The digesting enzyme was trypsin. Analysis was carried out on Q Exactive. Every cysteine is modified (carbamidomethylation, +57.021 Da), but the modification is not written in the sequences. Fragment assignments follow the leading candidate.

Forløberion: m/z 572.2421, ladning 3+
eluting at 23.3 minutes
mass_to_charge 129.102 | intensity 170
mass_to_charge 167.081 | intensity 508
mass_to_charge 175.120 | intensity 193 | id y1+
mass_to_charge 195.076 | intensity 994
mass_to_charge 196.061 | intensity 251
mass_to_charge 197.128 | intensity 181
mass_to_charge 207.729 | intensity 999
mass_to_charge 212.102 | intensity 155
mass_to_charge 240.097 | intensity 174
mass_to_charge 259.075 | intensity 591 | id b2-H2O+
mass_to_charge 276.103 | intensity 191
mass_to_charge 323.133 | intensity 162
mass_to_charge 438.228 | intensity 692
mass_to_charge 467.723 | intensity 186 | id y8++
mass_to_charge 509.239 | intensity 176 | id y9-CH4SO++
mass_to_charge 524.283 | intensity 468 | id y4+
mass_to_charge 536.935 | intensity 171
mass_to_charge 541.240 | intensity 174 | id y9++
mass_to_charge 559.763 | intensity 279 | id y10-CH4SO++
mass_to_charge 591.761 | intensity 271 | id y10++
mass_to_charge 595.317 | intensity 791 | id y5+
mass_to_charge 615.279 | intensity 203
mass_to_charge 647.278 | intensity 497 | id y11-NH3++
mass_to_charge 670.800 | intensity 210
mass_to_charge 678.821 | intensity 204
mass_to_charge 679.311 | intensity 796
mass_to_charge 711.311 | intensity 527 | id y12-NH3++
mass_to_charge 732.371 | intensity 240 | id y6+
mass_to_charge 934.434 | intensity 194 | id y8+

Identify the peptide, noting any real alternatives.
EM[Oxidation]QQTM[Oxidation]DSHASVYR
Confidence in the match: 0.99

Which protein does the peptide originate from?
Succinate dehydrogenase flavoprotein subunit (sdhA, A0A9R0U6C3), residues 457 to 470.